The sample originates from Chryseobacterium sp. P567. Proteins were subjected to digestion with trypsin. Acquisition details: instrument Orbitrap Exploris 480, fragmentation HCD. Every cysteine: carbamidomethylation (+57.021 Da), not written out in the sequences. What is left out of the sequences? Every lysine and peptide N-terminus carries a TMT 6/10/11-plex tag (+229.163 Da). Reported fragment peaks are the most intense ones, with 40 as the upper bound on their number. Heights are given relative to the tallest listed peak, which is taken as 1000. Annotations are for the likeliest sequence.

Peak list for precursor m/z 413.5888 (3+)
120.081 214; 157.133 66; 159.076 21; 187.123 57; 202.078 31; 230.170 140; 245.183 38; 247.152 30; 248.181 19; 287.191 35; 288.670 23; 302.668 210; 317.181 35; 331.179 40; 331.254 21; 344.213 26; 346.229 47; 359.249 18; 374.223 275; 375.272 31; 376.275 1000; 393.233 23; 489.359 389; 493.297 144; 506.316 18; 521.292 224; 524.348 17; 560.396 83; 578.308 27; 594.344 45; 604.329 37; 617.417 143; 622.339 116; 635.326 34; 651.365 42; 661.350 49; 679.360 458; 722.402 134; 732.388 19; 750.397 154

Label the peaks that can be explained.
376.28	y1
489.36	y2
245.18	y2^2
560.40	y3
617.42	y4
287.19	b1
374.22	b2
521.29	b3
622.34	b4
679.36	b5
750.40	b6
359.25	y1-NH3
604.33	b4-H2O
661.35	b5-H2O
732.39	b6-H2O
346.23	a2
493.30	a3
594.34	a4
651.37	a5
722.40	a6
159.08	internal TG
120.08	imm. F
230.17	cleaved tag

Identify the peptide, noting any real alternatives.
- GSFTGAIK - 0.99